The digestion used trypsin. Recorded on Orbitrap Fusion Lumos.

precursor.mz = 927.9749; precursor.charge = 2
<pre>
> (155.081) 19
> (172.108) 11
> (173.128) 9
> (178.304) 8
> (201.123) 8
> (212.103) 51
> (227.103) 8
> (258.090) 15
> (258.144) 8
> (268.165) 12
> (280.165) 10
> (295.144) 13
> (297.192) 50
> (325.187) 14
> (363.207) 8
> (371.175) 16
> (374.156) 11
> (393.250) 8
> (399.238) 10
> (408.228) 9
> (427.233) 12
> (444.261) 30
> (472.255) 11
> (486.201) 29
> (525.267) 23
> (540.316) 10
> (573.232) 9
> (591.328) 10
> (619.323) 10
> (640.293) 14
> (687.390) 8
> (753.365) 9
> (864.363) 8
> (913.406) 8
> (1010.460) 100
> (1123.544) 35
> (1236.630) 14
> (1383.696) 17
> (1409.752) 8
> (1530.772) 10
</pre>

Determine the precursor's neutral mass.
Subtract 1.00728 from the m/z and multiply the result by 2: 1853.935 Da.

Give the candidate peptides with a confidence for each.
GPGLFFILPC[+57.0215]IDSYQK
Match probability: 0.99

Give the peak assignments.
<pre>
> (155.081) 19 [b2]
> (172.108) 11 [unknown]
> (173.128) 9 [unknown]
> (178.304) 8 [unknown]
> (201.123) 8 [unknown]
> (212.103) 51 [b3]
> (227.103) 8 [unknown]
> (258.090) 15 [int(PC[+57.0215])]
> (258.144) 8 [y2-17]
> (268.165) 12 [int(PGL)]
> (280.165) 10 [unknown]
> (295.144) 13 [int(FF)]
> (297.192) 50 [a4]
> (325.187) 14 [b4]
> (363.207) 8 [unknown]
> (371.175) 16 [int(LPC[+57.0215])]
> (374.156) 11 [unknown]
> (393.250) 8 [unknown]
> (399.238) 10 [unknown]
> (408.228) 9 [int(LFF)]
> (427.233) 12 [unknown]
> (444.261) 30 [a5]
> (472.255) 11 [b5]
> (486.201) 29 [int(PC[+57.0215]ID)]
> (525.267) 23 [y4]
> (540.316) 10 [unknown]
> (573.232) 9 [int(PC[+57.0215]IDS)]
> (591.328) 10 [a6]
> (619.323) 10 [b6]
> (640.293) 14 [y5]
> (687.390) 8 [unknown]
> (753.365) 9 [unknown]
> (864.363) 8 [unknown]
> (913.406) 8 [y7]
> (1010.460) 100 [y8]
> (1123.544) 35 [y9]
> (1236.630) 14 [y10]
> (1383.696) 17 [y11]
> (1409.752) 8 [unknown]
> (1530.772) 10 [y12]
</pre>

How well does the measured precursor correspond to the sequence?
The theoretical m/z is 927.9766, which gives an error of -1.8 ppm.

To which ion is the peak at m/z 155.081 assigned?
The peak at m/z 155.081 is assigned to b2, which represents the first 2 residues (GP), charge 1+.

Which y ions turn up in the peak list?
y4, y5, y7, y8, y9, y10, y11 and y12.

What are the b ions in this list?
b2, b3, b4, b5 and b6.